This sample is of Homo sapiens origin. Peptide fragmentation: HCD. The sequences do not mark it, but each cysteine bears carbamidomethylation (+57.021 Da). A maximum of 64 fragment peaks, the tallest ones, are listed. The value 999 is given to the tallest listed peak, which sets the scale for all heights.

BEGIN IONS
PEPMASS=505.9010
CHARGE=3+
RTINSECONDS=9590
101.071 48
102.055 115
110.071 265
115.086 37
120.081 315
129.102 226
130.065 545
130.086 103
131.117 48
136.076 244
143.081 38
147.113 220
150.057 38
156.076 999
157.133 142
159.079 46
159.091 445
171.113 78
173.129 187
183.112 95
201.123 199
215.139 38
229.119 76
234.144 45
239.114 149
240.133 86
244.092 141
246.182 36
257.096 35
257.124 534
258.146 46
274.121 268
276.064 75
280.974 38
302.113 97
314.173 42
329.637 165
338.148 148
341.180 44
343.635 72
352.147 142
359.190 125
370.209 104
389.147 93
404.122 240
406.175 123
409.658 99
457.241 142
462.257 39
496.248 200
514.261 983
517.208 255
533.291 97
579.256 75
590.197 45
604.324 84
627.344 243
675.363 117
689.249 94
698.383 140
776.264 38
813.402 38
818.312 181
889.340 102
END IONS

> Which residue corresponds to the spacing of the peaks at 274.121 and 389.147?
The spacing of 115.026 matches aspartate (D), whose residue mass is 115.027.

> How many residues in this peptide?
The peptide is 13 residues long.

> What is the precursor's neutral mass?
A neutral mass of 1514.681 Da follows from (m/z − 1.00728) × 3.

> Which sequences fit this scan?
ICDQWDALGSLTH, probability 99%

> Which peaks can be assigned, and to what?
y1: 156.076
y2: 257.124
y3: 370.209
y4: 457.241
y5: 514.261
y6: 627.344
y6++: 314.173
y7: 698.383
y8: 813.402
b2: 274.121
b3: 389.147
b4: 517.208
b6: 818.312
b7: 889.340
y2-H2O: 239.114
y5-H2O: 496.248
int. LG: 171.113
int. SL-CO: 173.129
int. SL-H2O: 183.112
int. SL: 201.123
int. LT: 215.139
int. LGS-H2O: 240.133
int. DQ: 244.092
int. LGS: 258.146
int. CD: 276.064
int. WD: 302.113
int. GSLT: 359.190
int. CDQ: 404.122
int. CDQW: 590.197
imm. Q: 101.071
imm. H: 110.071
imm. W: 159.091

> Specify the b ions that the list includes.
b2, b3, b4, b6 and b7.